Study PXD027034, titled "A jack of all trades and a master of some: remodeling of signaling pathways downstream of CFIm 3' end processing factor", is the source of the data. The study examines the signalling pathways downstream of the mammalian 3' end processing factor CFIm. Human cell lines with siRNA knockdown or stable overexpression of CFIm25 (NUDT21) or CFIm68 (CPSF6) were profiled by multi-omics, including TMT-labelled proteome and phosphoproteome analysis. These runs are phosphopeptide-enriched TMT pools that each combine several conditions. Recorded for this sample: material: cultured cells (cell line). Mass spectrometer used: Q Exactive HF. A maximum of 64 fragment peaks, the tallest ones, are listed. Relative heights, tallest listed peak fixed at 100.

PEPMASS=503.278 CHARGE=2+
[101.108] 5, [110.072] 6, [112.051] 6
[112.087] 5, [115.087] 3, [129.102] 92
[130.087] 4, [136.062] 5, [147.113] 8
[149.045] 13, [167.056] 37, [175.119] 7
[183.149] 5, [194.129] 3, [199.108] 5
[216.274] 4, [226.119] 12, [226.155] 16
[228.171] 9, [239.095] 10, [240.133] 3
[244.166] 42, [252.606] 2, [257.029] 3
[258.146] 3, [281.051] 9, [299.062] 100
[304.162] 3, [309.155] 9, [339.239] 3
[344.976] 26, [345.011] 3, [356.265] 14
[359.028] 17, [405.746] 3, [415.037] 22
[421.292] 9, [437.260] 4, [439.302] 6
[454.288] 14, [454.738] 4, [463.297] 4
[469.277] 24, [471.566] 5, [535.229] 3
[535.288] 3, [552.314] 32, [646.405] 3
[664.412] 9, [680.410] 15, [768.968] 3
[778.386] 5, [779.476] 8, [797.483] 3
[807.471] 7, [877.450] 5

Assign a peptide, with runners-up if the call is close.
* KVKT[Phospho]PQPK: near certain

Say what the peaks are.
y1-H2O: 129.10
y2: 244.17
y5-H3PO4: 552.31
y4: 469.28
y2-H2O: 226.16
y6-H3PO4: 680.41
p-H3PO4(2+): 454.29
b3: 356.27
b6-H3PO4: 664.41
b5-NH3(2+): 309.16
b2: 228.17
y1: 147.11
y7-H3PO4: 779.48
b4-H3PO4: 439.30
y6: 778.39
y7: 877.45
a1: 101.11
y1-NH3: 130.09
b3-NH3: 339.24
int. KT[Phospho]PQ: 535.23

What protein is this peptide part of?
Histone H1.3 (H1-3, P16402), residues 177 to 184.

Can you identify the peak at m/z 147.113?
m/z 147.113 is identified as y1, representing the last residue (K), charge 1+.

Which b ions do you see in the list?
b2 and b3.